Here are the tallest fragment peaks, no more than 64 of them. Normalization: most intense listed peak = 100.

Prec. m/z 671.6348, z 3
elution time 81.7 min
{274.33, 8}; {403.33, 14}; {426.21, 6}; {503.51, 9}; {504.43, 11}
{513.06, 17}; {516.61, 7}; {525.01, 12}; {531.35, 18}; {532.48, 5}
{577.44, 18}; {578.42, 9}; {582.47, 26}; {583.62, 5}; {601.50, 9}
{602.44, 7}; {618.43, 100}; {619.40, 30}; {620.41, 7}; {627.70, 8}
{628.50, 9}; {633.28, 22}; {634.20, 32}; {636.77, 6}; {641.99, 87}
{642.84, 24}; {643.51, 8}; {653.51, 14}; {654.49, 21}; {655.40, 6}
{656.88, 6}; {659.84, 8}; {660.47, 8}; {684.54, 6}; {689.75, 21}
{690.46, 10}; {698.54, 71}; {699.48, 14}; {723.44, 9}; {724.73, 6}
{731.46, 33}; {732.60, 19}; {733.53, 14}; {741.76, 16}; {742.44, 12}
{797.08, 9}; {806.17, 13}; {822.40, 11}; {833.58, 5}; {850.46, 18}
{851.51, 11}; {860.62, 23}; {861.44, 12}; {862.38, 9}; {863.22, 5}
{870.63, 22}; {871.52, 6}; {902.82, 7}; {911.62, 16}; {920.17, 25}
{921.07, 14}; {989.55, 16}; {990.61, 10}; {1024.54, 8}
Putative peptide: NPC[Carbamidomethyl]HNGGLC[Propionamide]EEISQEVR
Conf.: 0.75
Other candidates: nothing close
Marked peaks: 618.43 -> y5, 641.99 -> b11++, 698.54 -> b12++, 731.46 -> y6, 619.40 -> y5 13C, 582.47 -> y9++, 920.17 -> b16++, 860.62 -> y7, 870.63 -> b15++, 732.60 -> y6 13C, 577.44 -> b10++, 850.46 -> b8, 531.35 -> y4, 513.06 -> b9++, 989.55 -> y8, 403.33 -> y3, 806.17 -> b14++, 861.44 -> y7 13C, 851.51 -> b8 13C, 990.61 -> y8 13C, 797.08 -> b14-H2O++, 274.33 -> y2, 1024.54 -> b9, 532.48 -> y4 13C

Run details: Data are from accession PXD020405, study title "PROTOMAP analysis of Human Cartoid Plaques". In terms of species, the sample is from Homo sapiens. The sample: material: carotid atherosclerotic plaque tissue; clinical group: carotid atherosclerosis; method: SDS-PAGE in-gel tryptic digest, label-free LC-MS/MS; fraction: gel band 12. The proteins underwent trypsin digestion. For these spectra the fragmentation method was CID. Expect fragment mass errors of up to 0.5 m/z.